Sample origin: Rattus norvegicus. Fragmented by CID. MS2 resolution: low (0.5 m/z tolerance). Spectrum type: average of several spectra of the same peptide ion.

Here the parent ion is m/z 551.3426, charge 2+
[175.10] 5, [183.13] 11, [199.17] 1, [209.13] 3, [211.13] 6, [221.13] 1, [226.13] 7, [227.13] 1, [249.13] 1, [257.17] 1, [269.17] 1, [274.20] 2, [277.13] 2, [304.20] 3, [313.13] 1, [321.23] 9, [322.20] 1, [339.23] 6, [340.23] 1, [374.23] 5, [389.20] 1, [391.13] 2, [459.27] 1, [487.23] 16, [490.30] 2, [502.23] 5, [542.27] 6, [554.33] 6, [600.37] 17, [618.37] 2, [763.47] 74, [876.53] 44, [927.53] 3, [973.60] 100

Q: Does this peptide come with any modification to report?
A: No modifications to list.

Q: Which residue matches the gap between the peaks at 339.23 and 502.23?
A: The difference is 163.00, which corresponds to tyrosine (Y), residue mass 163.06.

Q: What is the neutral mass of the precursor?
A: By the relation M = (m/z − 1.00728) × 2, M is 1100.671 Da.

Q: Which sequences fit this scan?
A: KPIYINVVR
P(correct): 99%
Lower-ranked matches: none in contention

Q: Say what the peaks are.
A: 175.10 -> y1, 209.13 -> b2-NH3, 226.13 -> b2, 274.20 -> y2, 321.23 -> b3-H2O, 339.23 -> b3, 487.23 -> y4 or y8^2+, 502.23 -> b4, 542.27 -> p-H2O^2+, 600.37 -> y5, 763.47 -> y6, 876.53 -> y7, 927.53 -> b8, 973.60 -> y8

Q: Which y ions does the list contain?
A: y1, y2, y5, y6, y7 and y8.

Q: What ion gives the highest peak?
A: m/z 973.60 is y8: the last 8 residues (PIYINVVR), charge 1+.